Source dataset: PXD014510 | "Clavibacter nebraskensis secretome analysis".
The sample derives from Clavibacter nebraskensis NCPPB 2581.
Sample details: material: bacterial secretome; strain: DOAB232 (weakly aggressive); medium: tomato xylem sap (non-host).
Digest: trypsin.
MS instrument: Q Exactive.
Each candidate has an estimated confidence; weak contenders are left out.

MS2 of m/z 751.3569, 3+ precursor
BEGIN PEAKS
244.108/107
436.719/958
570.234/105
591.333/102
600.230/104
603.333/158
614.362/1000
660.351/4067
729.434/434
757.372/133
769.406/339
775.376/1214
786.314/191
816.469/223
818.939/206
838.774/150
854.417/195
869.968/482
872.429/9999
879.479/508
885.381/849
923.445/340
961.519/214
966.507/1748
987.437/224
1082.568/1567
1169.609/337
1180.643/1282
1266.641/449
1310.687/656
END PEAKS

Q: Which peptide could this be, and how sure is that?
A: TDYGYWVTPSPIPDGPMTVR
Probability correct: 0.90

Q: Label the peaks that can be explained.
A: y8++ 436.719, internal YGYW 570.234, b5 600.230, y5 603.333, y6 660.351, y7-H2O 757.372, y7 775.376, b6 786.314, y8-H2O 854.417, y8 872.429, b7 885.381, y10 1082.568, y11 1169.609, y12 1266.641